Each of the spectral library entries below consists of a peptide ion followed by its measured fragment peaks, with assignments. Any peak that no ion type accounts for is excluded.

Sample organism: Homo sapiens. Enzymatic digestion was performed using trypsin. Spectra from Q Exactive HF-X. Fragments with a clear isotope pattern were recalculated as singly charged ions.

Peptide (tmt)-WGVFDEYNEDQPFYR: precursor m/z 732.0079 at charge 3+
101.071/4 imm(Q);
102.055/16 imm(E);
120.081/42 imm(F);
136.076/100 imm(Y);
158.092/6 y1-NH3;
175.119/33 y1;
216.098/4 int(NE-CO);
217.082/3 int(DE-CO);
217.134/10 int(PF-CO);
226.082/6 int(NE-H2O);
227.066/5 int(DE-H2O);
230.170/25 tag ion;
235.108/2 int(FD-CO);
244.093/13 int(NE);
245.077/11 int(DE);
245.128/10 int(PF);
263.104/16 int(FD);
278.114/7 int(YN);
283.144/5 y4-NH3 2+;
321.156/12 y2-NH3;
338.182/13 y2;
359.120/3 int(NED);
388.254/5 a1;
416.250/15 b1;
468.224/4 y3-NH3;
473.271/33 b2;
485.251/9 y3;
544.345/22 a3;
565.277/13 y4-NH3;
572.340/62 b3;
582.303/63 y4;
691.413/5 a4;
693.334/15 y5-NH3;
710.362/35 y5;
719.408/19 b4;
825.389/16 y6;
834.435/71 b5;
935.483/14 a6;
936.419/4 y7-H2O;
954.432/10 y7;
963.478/45 b6;
1051.448/6 y8-NH3;
1068.474/16 y8;
1098.547/4 a7;
1126.541/4 b7;
1231.537/3 y9;
1240.582/3 b8
Estimated confidence: high, 99%

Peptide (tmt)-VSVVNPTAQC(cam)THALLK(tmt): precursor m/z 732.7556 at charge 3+
101.071/7 imm(Q);
110.071/41 imm(H);
230.170/100 tag ion;
301.244/8 a1;
329.239/7 b1;
376.276/60 y1;
416.271/8 b2;
489.360/23 y2;
515.339/20 b3;
602.444/27 y3;
614.408/21 b4;
673.482/25 y4;
728.450/42 b5;
810.545/9 y5;
979.579/6 b8-H2O;
997.586/6 b8
Estimated confidence: high, 99%